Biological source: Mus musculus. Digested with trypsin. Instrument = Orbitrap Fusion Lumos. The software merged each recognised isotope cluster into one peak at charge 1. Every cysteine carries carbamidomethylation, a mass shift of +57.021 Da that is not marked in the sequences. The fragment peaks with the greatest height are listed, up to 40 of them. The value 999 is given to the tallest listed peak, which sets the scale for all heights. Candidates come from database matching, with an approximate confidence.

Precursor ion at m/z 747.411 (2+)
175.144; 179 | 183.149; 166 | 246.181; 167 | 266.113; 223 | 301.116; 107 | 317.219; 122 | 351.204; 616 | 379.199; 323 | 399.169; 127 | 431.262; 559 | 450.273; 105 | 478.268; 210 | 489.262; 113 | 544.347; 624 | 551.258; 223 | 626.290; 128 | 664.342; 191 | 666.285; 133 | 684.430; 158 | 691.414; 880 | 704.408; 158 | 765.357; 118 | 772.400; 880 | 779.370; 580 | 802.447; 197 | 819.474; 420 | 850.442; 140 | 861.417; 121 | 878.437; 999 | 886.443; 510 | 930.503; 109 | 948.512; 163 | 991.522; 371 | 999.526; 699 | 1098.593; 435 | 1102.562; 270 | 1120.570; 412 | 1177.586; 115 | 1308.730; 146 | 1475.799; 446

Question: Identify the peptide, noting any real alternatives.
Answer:
#1 QGPIVLNPWDQVK (very high)

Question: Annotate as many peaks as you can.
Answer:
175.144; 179 unassigned | 183.149; 166 unassigned | 246.181; 167 y2+ | 266.113; 223 b3-NH3+ | 301.116; 107 unassigned | 317.219; 122 unassigned | 351.204; 616 unassigned | 379.199; 323 b4-NH3+ | 399.169; 127 internal PWD | 431.262; 559 unassigned | 450.273; 105 unassigned | 478.268; 210 b5-NH3+ | 489.262; 113 y4+ | 544.347; 624 unassigned | 551.258; 223 unassigned | 626.290; 128 internal PWDQV | 664.342; 191 unassigned | 666.285; 133 unassigned | 684.430; 158 unassigned | 691.414; 880 unassigned | 704.408; 158 b7-H2O+ | 765.357; 118 unassigned | 772.400; 880 y6+ | 779.370; 580 unassigned | 802.447; 197 b8-NH3+ | 819.474; 420 b8+ | 850.442; 140 unassigned | 861.417; 121 unassigned | 878.437; 999 unassigned | 886.443; 510 y7+ | 930.503; 109 unassigned | 948.512; 163 unassigned | 991.522; 371 unassigned | 999.526; 699 y8+ | 1098.593; 435 y9+ | 1102.562; 270 b10-H2O+ | 1120.570; 412 b10+ | 1177.586; 115 unassigned | 1308.730; 146 y11+ | 1475.799; 446 unassigned

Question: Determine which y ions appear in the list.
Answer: y2, y4, y6, y7, y8, y9 and y11.

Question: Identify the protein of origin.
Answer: Alpha-S2-casein (CSN1S2, P02663, Bos taurus), residues 116 to 128.

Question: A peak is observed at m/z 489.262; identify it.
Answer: The ion observed at m/z 489.262 is y4+. It represents the last 4 residues (DQVK), charge 1+.